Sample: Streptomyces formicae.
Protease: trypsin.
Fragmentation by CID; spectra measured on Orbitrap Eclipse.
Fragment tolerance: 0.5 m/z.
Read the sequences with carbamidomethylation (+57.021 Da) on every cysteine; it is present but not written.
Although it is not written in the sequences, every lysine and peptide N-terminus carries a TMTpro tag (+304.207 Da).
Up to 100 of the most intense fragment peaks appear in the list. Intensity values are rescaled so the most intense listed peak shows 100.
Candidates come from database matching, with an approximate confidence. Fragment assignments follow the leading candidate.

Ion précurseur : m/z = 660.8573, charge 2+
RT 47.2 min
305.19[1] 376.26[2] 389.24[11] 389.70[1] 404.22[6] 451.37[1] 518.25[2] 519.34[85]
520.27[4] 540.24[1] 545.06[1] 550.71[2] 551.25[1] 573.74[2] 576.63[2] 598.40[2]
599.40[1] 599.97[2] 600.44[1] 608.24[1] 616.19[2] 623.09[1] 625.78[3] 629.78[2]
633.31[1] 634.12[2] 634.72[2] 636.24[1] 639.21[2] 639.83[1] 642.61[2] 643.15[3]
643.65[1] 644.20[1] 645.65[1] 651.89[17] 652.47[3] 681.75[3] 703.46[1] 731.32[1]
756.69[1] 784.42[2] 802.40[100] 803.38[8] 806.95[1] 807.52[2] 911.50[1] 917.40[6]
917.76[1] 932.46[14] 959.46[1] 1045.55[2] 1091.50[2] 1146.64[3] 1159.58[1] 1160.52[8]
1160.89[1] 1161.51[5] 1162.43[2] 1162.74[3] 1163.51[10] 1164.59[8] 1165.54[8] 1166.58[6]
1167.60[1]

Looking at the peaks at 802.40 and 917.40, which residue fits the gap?
Observed 115.00, residue mass 115.03, matched to aspartate (D).

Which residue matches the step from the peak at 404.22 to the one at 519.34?
Observed difference: 115.12. Matching residue: aspartate (D). Residue mass: 115.03.

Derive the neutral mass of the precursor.
1319.700 Da, found by subtracting 1.00728 from the m/z and multiplying the difference by 2.

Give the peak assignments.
{"y3 +LTR": 389.24, "y8": 802.40, "y9 +D": 917.40, "b1 +V": 404.22, "b2 +D": 519.34, "b7": 932.46, "b8 +L": 1045.55, "b9 +T": 1146.64, "a1": 376.26, "precursor-H2O 2+": 651.89, "b2 13C": 520.27, "y8 13C": 803.38}

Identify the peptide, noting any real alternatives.
VDPSGGDLTR (high, 99%)

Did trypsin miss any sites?
There are none.

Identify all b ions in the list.
b1, b2, b7, b8 and b9.

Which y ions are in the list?
y3, y8 and y9.